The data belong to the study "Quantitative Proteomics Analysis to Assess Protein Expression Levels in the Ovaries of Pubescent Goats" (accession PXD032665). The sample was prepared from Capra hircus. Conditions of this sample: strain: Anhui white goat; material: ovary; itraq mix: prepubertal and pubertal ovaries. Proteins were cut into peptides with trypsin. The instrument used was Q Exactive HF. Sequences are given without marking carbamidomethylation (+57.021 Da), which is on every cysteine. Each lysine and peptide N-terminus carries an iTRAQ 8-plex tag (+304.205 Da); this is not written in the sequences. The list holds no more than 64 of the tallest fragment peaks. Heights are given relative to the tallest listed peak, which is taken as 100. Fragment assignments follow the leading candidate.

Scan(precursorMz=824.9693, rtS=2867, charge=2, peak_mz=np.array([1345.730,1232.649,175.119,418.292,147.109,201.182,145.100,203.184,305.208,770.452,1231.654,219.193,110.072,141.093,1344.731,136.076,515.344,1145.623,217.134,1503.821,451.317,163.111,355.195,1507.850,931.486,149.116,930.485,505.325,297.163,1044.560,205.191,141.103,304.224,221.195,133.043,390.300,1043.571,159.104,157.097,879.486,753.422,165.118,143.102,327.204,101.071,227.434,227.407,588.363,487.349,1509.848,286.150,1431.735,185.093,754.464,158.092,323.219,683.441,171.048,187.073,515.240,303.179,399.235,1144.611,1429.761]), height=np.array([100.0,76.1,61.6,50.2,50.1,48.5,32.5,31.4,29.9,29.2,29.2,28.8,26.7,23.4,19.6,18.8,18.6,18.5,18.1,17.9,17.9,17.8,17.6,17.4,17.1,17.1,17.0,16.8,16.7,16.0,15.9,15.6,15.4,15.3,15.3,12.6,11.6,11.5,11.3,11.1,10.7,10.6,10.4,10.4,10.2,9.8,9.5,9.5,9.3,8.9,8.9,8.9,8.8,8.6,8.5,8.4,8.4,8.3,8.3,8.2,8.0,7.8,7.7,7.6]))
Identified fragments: y1 (175.119); y2 (303.179); y7 (770.452); y8 (930.485); y9 (1043.571); y10 (1144.611); y11 (1231.654); b1 (418.292); b2 (505.325); b5 (879.486); y1-NH3 (158.092); y2-NH3 (286.150); y3-NH3 (399.235); y7-NH3 (753.422); b3-H2O (588.363); a1 (390.300); int PSAV (355.195); immonium Q (101.071); immonium C(cam) (133.043); y8 M+1 (931.486)
Best candidate: LSTLCPSAVLQR (prob. 99%)
Modifications: only the fixed ones; Precursor mass error: -2.7 ppm; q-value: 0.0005; Measured neutral mass: 1647.924 Da; Order taken from the database: P6-L10